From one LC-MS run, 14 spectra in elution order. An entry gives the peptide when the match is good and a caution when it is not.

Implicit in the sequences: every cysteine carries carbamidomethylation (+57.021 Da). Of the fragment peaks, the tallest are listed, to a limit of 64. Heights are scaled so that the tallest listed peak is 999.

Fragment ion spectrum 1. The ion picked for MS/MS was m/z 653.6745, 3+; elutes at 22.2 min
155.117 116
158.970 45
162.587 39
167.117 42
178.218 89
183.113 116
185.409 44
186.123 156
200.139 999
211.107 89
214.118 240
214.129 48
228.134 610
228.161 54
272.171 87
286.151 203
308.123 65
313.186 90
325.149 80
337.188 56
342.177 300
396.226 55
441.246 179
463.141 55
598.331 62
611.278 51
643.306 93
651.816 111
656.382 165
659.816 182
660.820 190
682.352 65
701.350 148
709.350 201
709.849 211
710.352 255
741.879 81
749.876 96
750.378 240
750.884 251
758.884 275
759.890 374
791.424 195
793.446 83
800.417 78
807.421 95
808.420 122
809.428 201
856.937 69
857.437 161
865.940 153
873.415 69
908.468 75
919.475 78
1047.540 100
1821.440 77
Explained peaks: {"y2": 272.171, "y6": 656.382, "y7": 793.446, "y9": 1047.540, "y12^2+": 660.820, "y13^2+": 710.352, "y14^2+": 759.890, "y15^2+": 809.428, "b2": 228.134, "b3": 342.177, "b4": 441.246, "y12-18^2+": 651.816, "y13-18^2+": 701.350, "y14-18^2+": 750.884, "y15-18^2+": 800.417, "y16-18^2+": 857.437, "b2-17": 211.107, "b3-17": 325.149, "a2": 200.139, "int(NV-28)": 186.123, "int(NV)": 214.118, "int(NVV)": 313.186}
Putative peptide: NLNVVVGSEH(+15.99)THGAQKPR [more likely than not, 65%]; else NLNVVVGSEHTH(+15.99)GAQKPR [less likely, 5%]; else other [less likely, 30%]

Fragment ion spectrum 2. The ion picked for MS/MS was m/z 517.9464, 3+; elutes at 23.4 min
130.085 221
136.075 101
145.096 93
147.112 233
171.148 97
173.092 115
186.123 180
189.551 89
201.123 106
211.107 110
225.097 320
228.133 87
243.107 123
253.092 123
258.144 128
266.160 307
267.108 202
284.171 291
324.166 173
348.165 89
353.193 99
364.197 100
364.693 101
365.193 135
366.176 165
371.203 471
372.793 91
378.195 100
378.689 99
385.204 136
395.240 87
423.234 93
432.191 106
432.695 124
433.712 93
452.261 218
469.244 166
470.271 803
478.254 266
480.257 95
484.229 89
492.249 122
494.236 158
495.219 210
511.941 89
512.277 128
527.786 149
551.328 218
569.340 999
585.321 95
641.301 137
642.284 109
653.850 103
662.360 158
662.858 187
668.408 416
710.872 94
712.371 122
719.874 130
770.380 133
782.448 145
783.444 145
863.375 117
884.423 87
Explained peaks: {"y1": 147.112, "y2": 284.171, "y3": 371.203, "y4": 470.271, "y5": 569.340, "y6": 668.408, "y7": 782.448, "y11^2+": 662.360, "y12^2+": 719.874, "b3": 366.176, "b4": 495.219, "b5": 642.284, "b6": 770.380, "b7": 884.423, "b8^2+": 492.249, "y1-17": 130.085, "y2-18": 266.160, "y3-18": 353.193, "y4-18": 452.261, "y5-18": 551.328, "y10-17^2+": 585.321, "y11-17^2+": 653.850, "y12-18^2+": 710.872, "b2-18": 211.107, "b3-18": 348.165, "b7-18^2+": 433.712, "a2": 201.123, "precursor-18^3+": 511.941, "int(SH)": 225.097, "int(N(+0.98)H)": 253.092, "int(HE)": 267.108, "int(VSH)": 324.166, "int(VVSH)": 423.234, "precursor-18^3+ M+1": 512.277, "y11^2+ M+1": 662.858}
Putative peptide: IN(+0.98)HEFKNVVVSHK [less likely, 35%]; else INHEFKN(+0.98)VVVSHK [less likely, 30%]; else other [less likely, 35%]

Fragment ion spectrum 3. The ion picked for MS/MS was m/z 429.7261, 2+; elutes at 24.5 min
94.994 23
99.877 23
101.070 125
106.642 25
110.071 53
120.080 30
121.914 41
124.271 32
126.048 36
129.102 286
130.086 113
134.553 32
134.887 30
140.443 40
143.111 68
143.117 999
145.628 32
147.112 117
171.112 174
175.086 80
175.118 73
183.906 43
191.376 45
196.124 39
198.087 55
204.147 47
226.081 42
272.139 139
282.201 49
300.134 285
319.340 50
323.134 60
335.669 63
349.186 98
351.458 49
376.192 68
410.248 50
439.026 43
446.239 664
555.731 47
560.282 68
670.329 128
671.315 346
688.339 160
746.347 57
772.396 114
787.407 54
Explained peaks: {"y1": 147.112, "y2": 349.186, "y3": 446.239, "y4": 560.282, "y5": 688.339, "y6": 787.407, "b2": 171.112, "y1-18": 129.102, "y1-17": 130.086, "y5-17": 671.315, "a2": 143.117, "int(PW(+15.99)-28)": 272.139, "int(PW(+15.99))": 300.134, "imm. Q": 101.070}
Putative peptide: AVQNPW(+15.99)K [more likely than not, 75%]; else other [less likely, 25%]

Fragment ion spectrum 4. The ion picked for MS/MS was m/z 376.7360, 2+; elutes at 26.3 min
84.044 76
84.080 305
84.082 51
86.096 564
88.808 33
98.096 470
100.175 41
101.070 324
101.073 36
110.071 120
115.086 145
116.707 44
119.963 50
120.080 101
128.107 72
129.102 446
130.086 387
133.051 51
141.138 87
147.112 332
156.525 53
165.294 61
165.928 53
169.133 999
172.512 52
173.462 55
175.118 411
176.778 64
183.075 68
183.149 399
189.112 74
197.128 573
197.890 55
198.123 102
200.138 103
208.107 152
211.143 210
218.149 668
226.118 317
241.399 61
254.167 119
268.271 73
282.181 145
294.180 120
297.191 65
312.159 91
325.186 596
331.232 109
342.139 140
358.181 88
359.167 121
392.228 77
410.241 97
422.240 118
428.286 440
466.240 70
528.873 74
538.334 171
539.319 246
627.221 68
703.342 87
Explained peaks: {"y1": 147.112, "y2": 218.149, "y3": 331.232, "y4": 428.286, "b2": 197.128, "b3": 325.186, "b4": 422.240, "y1-18": 129.102, "y1-17": 130.086, "y2-18": 200.138, "y5-17": 539.319, "a1": 98.096, "a2": 169.133, "a3": 297.191, "int(PI-28)": 183.149, "int(QP-28)": 198.123, "int(PI)": 211.143, "int(QP)": 226.118, "int(PIA)": 282.181, "int(AQPI)": 410.241, "imm. Q-17": 84.044, "imm. K-17": 84.080, "imm. L/I": 86.096, "imm. Q": 101.070}
Putative peptide: (+26.02)-VAQPIAK [highly likely, 90%]
Monoisotopic mass: 751.4592 Da
Precursor mass error: -2.4 ppm
Taxon: Flavobacterium johnsoniae

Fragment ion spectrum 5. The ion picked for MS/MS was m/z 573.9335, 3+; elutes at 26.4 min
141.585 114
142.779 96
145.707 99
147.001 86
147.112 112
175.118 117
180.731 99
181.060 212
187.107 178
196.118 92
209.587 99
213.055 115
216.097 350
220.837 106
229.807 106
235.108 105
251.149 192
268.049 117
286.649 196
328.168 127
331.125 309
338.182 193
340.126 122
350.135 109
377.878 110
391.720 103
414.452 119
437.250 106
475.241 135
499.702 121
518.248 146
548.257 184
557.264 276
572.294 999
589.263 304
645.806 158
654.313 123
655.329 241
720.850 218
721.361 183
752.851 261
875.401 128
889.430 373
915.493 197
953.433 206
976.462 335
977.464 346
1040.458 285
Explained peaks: {"y1": 175.118, "y3": 475.241, "y4": 572.294, "y4^2+": 286.649, "y7": 953.433, "y8": 1040.458, "y9^2+": 589.263, "y10^2+": 645.806, "y12^2+": 752.851, "b2": 216.097, "b3": 331.125, "y5-64": 655.329, "y7-64": 889.430, "y8-64": 976.462, "y9-64^2+": 557.264, "y12-64^2+": 720.850, "int(LHS)": 338.182, "int(VLHS)": 437.250, "y8-64 M+1": 977.464}
Putative peptide: SQDVLHSAYM(+15.99)PH(+15.99)FR [about even, 55%]; else other [about even, 45%]

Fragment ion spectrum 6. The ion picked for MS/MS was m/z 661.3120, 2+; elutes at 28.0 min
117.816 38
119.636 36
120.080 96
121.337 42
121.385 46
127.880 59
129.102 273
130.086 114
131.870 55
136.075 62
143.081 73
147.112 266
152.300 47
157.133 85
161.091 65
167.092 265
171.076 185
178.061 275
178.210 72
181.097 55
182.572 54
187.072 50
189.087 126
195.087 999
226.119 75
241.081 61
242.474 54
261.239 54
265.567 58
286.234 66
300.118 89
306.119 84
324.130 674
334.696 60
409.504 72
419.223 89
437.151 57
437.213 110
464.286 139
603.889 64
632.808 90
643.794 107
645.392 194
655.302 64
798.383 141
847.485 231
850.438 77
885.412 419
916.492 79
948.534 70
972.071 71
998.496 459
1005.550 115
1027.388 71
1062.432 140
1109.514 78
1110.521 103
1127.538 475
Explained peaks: {"y1": 147.112, "y4": 464.286, "y7": 798.383, "y8": 885.412, "y9": 998.496, "y10": 1127.538, "y11^2+": 632.808, "b2": 195.087, "b3": 324.130, "b4": 437.213, "b10": 1062.432, "y1-18": 129.102, "y1-17": 130.086, "y10-17": 1110.521, "b3-18": 306.119, "a2": 167.092, "imm. F": 120.080}
Putative peptide: GHELSNGM(+31.99)FGIK [highly likely, 85%]; else other [less likely, 15%]
Monoisotopic mass: 1320.6132 Da
Precursor mass error: -2.9 ppm
Taxon: Flavobacterium johnsoniae

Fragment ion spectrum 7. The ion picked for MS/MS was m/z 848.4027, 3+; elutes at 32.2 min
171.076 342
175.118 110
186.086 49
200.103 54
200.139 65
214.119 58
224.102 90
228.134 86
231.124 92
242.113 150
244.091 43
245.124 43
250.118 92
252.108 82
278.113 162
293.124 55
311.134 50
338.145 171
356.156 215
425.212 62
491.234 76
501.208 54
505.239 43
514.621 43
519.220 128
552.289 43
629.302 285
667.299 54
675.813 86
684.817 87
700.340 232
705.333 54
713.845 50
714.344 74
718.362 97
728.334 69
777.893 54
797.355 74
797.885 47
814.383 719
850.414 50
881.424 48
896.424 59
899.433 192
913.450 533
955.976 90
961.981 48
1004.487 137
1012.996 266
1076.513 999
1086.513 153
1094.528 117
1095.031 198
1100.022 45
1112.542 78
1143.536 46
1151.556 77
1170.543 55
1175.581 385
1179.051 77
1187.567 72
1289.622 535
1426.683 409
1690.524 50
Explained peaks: {"y1": 175.118, "y3": 425.212, "y5": 629.302, "y6": 700.340, "y7": 814.383, "y8": 913.450, "y9": 1076.513, "y10": 1175.581, "y11": 1289.622, "y12": 1426.683, "y12^2+": 713.845, "y13^2+": 777.893, "y15^2+": 899.433, "y16^2+": 955.976, "y17^2+": 1012.996, "y18^2+": 1094.528, "y19^2+": 1151.556, "b2": 171.076, "b3": 242.113, "b4": 356.156, "b5": 519.220, "b12^2+": 684.817, "y2-17": 245.124, "y7-17": 797.355, "y8-17": 896.424, "y12-17^2+": 705.333, "y17-17^2+": 1004.487, "b3-18": 224.102, "b4-18": 338.145, "b5-18": 501.208, "b7-18": 728.334, "b12-18^2+": 675.813, "a3": 214.119, "int(AN)": 186.086, "int(NI-28)": 200.139, "int(NI)": 228.134, "int(NE)": 244.091, "int(NY-28)": 250.118, "int(HN)": 252.108, "int(NY)": 278.113, "int(NYNI)": 505.239, "y12^2+ M+1": 714.344, "y18^2+ M+1": 1095.031}
Putative peptide: (+42.01)-AGANYNINEKHNVYVNAGFYSR [highly likely, 85%]; else other [less likely, 15%]
Monoisotopic mass: 2542.1989 Da
Precursor mass error: -5.0 ppm
Taxon: Flavobacterium johnsoniae

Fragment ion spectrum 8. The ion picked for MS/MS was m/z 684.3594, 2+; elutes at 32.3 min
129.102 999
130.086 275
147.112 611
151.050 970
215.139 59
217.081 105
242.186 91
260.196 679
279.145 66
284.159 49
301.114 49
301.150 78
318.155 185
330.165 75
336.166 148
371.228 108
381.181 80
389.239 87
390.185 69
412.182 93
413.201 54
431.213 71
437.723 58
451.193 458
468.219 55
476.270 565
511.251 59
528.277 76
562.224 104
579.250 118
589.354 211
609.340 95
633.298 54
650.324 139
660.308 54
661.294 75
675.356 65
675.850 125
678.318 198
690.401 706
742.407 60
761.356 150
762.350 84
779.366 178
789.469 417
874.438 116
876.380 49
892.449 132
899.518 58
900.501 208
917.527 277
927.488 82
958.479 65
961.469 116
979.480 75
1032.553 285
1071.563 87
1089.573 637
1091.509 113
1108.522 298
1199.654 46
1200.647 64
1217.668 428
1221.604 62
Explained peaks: none
Putative peptide: no peptide assigned

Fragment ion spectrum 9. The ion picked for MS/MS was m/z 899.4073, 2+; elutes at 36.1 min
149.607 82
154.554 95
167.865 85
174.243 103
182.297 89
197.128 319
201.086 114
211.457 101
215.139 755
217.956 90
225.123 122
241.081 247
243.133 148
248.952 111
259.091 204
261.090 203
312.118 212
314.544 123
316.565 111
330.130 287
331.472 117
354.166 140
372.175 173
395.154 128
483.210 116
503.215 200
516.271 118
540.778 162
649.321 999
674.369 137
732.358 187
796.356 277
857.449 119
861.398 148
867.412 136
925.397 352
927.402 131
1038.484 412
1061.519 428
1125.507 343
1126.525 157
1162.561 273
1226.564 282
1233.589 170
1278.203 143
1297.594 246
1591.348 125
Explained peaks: {"y5": 649.321, "y6": 796.356, "y7": 925.397, "y8": 1038.484, "y9": 1125.507, "y10": 1226.564, "y11": 1297.594, "b2": 243.133, "b3": 372.175, "y6-64": 732.358, "y7-64": 861.398, "y9-64": 1061.519, "y10-64": 1162.561, "b2-18": 225.123, "b3-18": 354.166, "b4-18": 483.210, "a2": 215.139, "precursor-64^2+": 867.412, "int(EA)": 201.086, "int(EE-18)": 241.081, "int(EE)": 259.091, "int(PM(+31.99))": 261.090, "int(EEA-18)": 312.118, "int(EEA)": 330.130, "int(PM(+31.99)LE)": 503.215}
Putative peptide: EIEEATSLEM(+15.99)PM(+31.99)LEK [highly likely, 85%]; else other [less likely, 15%]
Monoisotopic mass: 1796.8060 Da
Precursor mass error: -3.3 ppm
Taxon: Flavobacterium johnsoniae

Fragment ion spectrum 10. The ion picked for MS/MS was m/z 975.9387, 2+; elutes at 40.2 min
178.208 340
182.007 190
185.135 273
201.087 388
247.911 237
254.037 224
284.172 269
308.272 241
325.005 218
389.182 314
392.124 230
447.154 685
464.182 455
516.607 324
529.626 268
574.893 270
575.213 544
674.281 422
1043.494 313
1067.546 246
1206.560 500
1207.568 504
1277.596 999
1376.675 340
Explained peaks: {"y2": 284.172, "y9": 1043.494, "y10": 1206.560, "y11": 1277.596, "y12": 1376.675, "b2": 201.087, "b4": 447.154, "b5": 575.213, "b6": 674.281, "y10 M+1": 1207.568}
Putative peptide: (+26.02)-SSMDQVAYEALDTETHK [less likely, 35%]; else other [more likely than not, 65%]

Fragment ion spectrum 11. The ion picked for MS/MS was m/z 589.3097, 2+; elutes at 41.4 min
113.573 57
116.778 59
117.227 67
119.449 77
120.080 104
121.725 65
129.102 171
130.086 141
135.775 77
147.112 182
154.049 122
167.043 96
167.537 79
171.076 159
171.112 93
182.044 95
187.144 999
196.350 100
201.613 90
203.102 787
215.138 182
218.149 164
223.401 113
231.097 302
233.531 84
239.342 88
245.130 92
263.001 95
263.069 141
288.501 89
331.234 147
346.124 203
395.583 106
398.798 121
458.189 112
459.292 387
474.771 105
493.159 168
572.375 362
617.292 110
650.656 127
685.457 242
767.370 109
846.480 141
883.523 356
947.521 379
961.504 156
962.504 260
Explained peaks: {"y1": 147.112, "y2": 218.149, "y3": 331.234, "y5": 459.292, "y6": 572.375, "y7": 685.457, "y9": 947.521, "b2": 231.097, "b3": 346.124, "b4": 493.159, "y1-18": 129.102, "y1-17": 130.086, "y9-64": 883.523, "a2": 203.102, "int(LG)": 171.112, "int(DM(+15.99))": 263.069}
Putative peptide: SE(+14.02)DM(+15.99)ILGALAK [highly likely, 90%]
Monoisotopic mass: 1176.6060 Da
Precursor mass error: -1.0 ppm
Taxon: Flavobacterium johnsoniae

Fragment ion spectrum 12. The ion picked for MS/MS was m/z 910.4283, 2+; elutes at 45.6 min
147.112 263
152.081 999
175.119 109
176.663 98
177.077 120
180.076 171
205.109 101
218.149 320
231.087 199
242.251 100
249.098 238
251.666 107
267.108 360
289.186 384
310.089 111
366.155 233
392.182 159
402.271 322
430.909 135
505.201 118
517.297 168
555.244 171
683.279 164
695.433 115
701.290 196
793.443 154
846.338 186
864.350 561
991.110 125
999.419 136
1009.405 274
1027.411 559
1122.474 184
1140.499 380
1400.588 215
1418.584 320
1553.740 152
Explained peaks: {"y1": 147.112, "y2": 218.149, "y3": 289.186, "y4": 402.271, "y5": 517.297, "y7": 793.443, "y13": 1553.740, "b1": 180.076, "b2": 267.108, "b6": 701.290, "b7": 864.350, "b8": 1027.411, "b9": 1140.499, "b11": 1418.584, "b2-18": 249.098, "b6-18": 683.279, "b7-18": 846.338, "b8-18": 1009.405, "b8-18^2+": 505.201, "b11-18": 1400.588, "a1": 152.081, "a8": 999.419, "int(LYD)": 392.182, "int(DYYL)": 555.244}
Putative peptide: (+42.01)-HSFTADYYLYDIAAK [more likely than not, 80%]; else other [less likely, 20%]

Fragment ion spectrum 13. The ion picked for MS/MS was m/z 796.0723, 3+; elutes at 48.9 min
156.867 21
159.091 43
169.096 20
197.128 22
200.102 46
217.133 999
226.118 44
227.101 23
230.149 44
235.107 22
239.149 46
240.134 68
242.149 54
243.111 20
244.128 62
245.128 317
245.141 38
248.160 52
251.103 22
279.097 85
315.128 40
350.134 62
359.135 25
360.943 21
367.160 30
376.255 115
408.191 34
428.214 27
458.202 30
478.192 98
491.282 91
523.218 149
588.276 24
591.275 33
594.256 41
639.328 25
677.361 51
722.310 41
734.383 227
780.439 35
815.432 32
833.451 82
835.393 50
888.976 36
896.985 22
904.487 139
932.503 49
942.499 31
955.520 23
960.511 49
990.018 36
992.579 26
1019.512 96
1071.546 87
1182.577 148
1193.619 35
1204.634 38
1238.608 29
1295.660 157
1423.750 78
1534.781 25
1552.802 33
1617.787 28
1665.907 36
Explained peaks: {"y2": 248.160, "y3": 376.255, "y4": 491.282, "y5": 677.361, "y6": 734.383, "y7": 833.451, "y8": 904.487, "y9": 1019.512, "y10": 1182.577, "y11": 1295.660, "y12": 1423.750, "y15^2+": 896.985, "y16^2+": 932.503, "y17^2+": 990.018, "y18^2+": 1071.546, "b2": 245.128, "b3": 408.191, "b4": 523.218, "b5": 594.256, "b6": 722.310, "b7": 835.393, "b10": 1204.634, "y2-18": 230.149, "y7-18": 815.432, "y11-18^2+": 639.328, "y13-17": 1534.781, "a2": 217.133, "int(AQ)": 200.102, "int(QI)": 242.149, "int(DK)": 244.128, "int(YD-28)": 251.103, "int(YD)": 279.097, "int(DAQ)": 315.128, "int(YDA)": 350.134, "int(GWD)": 359.135, "int(DAQI)": 428.214, "int(VGWD)": 458.202, "int(YDAQ)": 478.192, "imm. W": 159.091}
Putative peptide: (+26.02)-AFYDAQIQKLYDAVGWDKTK [highly likely, 90%]
Monoisotopic mass: 2385.2005 Da
Precursor mass error: -2.3 ppm
Taxon: Flavobacterium johnsoniae

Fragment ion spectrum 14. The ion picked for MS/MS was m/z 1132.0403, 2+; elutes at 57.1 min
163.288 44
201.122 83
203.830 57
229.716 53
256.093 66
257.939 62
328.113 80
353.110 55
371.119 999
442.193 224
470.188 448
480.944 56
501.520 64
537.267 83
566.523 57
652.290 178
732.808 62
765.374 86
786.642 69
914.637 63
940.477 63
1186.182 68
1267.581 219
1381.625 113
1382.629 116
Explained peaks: {"y8": 940.477, "y11": 1267.581, "y12": 1381.625, "b3": 256.093, "b4": 371.119, "b5": 470.188, "b4-18": 353.110, "b7-18": 652.290, "b8-18": 765.374, "a5": 442.193, "int(IS)": 201.122, "int(PDD)": 328.113, "y12 M+1": 1382.629}
Putative peptide: (+26.02)-DGGDVISLVNPDDYEGMTVLK [about even, 40%]; else other [about even, 60%]

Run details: organism=Flavobacterium johnsoniae UW101. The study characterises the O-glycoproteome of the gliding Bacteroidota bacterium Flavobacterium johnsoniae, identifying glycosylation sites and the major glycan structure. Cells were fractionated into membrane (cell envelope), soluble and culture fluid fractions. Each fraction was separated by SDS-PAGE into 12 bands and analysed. The sample was digested using trypsin. Instrument for these spectra: Orbitrap Fusion Lumos.